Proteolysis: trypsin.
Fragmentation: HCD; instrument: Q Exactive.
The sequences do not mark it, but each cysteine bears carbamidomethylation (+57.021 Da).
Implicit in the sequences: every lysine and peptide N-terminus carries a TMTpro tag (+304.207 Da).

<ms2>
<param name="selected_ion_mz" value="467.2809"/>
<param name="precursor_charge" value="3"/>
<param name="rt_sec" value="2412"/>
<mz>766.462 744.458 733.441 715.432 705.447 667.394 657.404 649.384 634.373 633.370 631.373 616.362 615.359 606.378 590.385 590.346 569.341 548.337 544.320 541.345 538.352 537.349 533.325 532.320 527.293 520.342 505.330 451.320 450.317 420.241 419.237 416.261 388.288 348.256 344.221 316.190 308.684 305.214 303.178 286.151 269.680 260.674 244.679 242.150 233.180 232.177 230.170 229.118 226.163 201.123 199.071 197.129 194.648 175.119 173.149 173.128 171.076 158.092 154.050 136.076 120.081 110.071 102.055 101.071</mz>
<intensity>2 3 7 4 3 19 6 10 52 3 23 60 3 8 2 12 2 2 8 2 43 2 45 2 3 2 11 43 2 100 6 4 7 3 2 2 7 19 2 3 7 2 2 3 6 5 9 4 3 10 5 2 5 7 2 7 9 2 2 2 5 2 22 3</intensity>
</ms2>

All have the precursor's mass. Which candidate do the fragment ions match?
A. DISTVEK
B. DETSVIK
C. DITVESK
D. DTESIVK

Answer: C

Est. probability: 0.99
Identified fragments: immonium E (102.055), internal TV-CO (173.128), internal TV (201.123), y1²⁺ (226.163), internal VE (229.118), y2-H2O²⁺ (260.674), y2²⁺ (269.680), whole tag (305.214), b1 (420.241), y1 (451.320), a2 (505.330), y2-H2O (520.342), b2 (533.325), y2 (538.352), a3 (606.378), b3-H2O (616.362), b3 (634.373), y3-H2O (649.384), y3 (667.394), a4 (705.447), b4-H2O (715.432), b4 (733.441), y4 (766.462)